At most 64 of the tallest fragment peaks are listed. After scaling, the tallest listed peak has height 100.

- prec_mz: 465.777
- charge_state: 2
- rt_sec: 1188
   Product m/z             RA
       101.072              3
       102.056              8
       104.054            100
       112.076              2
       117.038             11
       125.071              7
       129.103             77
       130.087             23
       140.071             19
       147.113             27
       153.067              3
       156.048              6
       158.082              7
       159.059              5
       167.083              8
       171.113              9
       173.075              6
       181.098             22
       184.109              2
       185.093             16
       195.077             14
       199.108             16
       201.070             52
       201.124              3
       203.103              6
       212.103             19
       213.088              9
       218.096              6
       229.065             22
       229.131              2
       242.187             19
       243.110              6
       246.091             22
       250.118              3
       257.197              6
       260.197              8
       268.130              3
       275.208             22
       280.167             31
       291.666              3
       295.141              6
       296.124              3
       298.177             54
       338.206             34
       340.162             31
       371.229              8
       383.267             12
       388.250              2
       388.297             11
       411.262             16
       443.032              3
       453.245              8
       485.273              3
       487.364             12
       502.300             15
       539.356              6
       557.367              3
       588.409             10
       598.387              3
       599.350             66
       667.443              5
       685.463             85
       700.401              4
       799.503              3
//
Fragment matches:
* 147.113 = y1 +K
* 275.208 = y2 +K
* 388.297 = y3 +I
* 487.364 = y4 +V
* 588.409 = y5 +T
* 685.463 = y6 +P
* 799.503 = y7 +N
* 246.091 = b2 +MN
* 129.103 = y1-H2O
* 130.087 = y1-NH3
* 257.197 = y2-H2O
* 229.065 = b2-NH3
* 218.096 = a2
* 280.167 = int PTV-H2O
* 298.177 = int PTV
* 411.262 = int PTVI
* 539.356 = int PTVIK
* 104.054 = M immonium
First choice: MNPTVIKK [0.99]
Modified residues: none | Theoretical neutral mass: 929.5368 Da | Explained intensity: 52% | Precursor neutral mass: 929.539 Da | Order taken from the database: none

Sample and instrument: Conditions of this sample: material: cell pellet. The peptides result from digestion with trypsin. MS used: Q Exactive.